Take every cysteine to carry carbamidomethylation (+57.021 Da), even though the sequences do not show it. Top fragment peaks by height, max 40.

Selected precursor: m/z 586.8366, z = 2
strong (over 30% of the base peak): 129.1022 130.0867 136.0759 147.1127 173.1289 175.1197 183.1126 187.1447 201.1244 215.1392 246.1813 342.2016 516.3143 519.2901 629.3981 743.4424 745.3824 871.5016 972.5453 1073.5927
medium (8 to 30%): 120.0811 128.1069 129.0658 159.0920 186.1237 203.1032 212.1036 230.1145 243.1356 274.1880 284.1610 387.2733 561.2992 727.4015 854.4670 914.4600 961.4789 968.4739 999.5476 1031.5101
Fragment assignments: 175.1197 is y1 +R; 274.1880 is y2 +V; 387.2733 is y3 +I; 516.3143 is y4 +E; 629.3981 is y5 +L; 743.4424 is y6 +N; 871.5016 is y7 +Q; 972.5453 is y8 +T; 1073.5927 is y9 +T; 201.1244 is b2 +VT; 854.4670 is y7-NH3; 183.1126 is b2-H2O; 284.1610 is b3-H2O; 173.1289 is a2; 203.1032 is internal TT; 212.1036 is internal TQ-H2O; 215.1392 is internal LE-CO; 230.1145 is internal TQ; 243.1356 is internal LE; 342.2016 is internal EIV
Proposed peptide: VTTQNLEIVR
Est. probability: 99%
Modifications: none; Elemental formula: C50H89N15O17; Explained intensity: 54%; Backbone bonds with an ion: 9 of 9; Measured neutral mass: 1171.659 Da; Order not fixed by the main ion series: none

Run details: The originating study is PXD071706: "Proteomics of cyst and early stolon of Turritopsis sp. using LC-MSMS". Sample details: organism: Turritopsis sp; material: early stolon; treatment: mechanical injury. Proteins were cut into peptides with trypsin. Setup: LTQ Orbitrap, HCD.